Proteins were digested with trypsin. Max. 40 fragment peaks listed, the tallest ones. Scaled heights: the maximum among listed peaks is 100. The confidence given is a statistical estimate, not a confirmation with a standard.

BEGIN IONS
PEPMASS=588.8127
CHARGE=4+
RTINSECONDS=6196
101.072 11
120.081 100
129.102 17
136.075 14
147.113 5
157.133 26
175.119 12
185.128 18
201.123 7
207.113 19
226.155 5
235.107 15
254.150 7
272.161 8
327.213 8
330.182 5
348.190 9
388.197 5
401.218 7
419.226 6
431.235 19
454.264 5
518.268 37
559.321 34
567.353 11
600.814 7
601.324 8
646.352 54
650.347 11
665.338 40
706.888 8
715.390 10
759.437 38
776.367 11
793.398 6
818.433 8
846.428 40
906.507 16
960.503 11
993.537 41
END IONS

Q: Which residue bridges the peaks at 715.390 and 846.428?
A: The gap comes to 131.038. The residue that fits is methionine (M), residue mass 131.040.

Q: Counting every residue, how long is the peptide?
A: The peptide has 21 residues.

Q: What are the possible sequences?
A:
#1 AVRPYAGMPKEVLFQFSGQAR, confident

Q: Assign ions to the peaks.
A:
  120.081 immonium F
  665.338 y6
  846.428 b8
  518.268 y5
  207.113 internal-YA-CO
  431.235 y4
  235.107 internal-YA
  136.075 immonium Y
  175.119 y1
  567.353 internal-PKEVL
  101.072 immonium Q
  650.347 b12(2+)
  776.367 y7-NH3
  715.390 b7
  818.433 a8
  706.888 b13(2+)
  327.213 b3
  600.814 b11(2+)
  793.398 y7
  388.197 y7-H2O(2+)
  226.155 internal-PK
  454.264 internal-PKEV
Another precursor seems to contribute: ALSFLSPSLSR (2+), giving b2 185.128, b3 272.161, b4 419.226, y5 559.321, y6 646.352, y7 759.437, y8 906.507, y9 993.537